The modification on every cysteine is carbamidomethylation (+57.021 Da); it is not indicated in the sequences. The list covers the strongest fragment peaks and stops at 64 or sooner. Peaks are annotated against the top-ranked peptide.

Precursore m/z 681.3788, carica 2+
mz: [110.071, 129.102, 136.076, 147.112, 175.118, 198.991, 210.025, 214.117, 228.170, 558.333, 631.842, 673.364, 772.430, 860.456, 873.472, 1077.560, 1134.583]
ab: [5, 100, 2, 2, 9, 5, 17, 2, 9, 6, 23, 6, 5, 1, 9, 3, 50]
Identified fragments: 175.118 (y1 +R), 558.333 (y5), 673.364 (y6 +D), 772.430 (y7 +V), 873.472 (y8 +T), 1077.560 (y10 +GF), 1134.583 (y11 +G), 631.842 (y12++ +K), 228.170 (b2 +VK), 214.117 (int(VN))
Proposed sequence: VKGGFTVDVNGIR (almost certain, 99%)
Formula: C60H100N18O18; Calculated monoisotopic mass: 1360.7463 Da; Backbone bonds with an ion: 8 of 12; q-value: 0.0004; From protein: 30S ribosomal protein S1 (rpsA, Q88M03); Location: 134-146; Neutral mass: 1360.743 Da

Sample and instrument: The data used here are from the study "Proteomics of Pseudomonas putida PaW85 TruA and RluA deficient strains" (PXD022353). Organism(s): Pseudomonas putida KT2440. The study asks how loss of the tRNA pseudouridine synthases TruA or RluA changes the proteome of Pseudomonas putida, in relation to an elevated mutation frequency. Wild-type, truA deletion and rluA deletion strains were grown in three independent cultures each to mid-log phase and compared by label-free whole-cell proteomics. Recorded for this sample: strain: PaW85 (KT2440 isogenic); material: whole cells; genotype: wild type; medium: M9 glucose + casamino acids; time: mid-log phase. The digesting enzyme was trypsin. Mass spectrometer used: LTQ Orbitrap XL.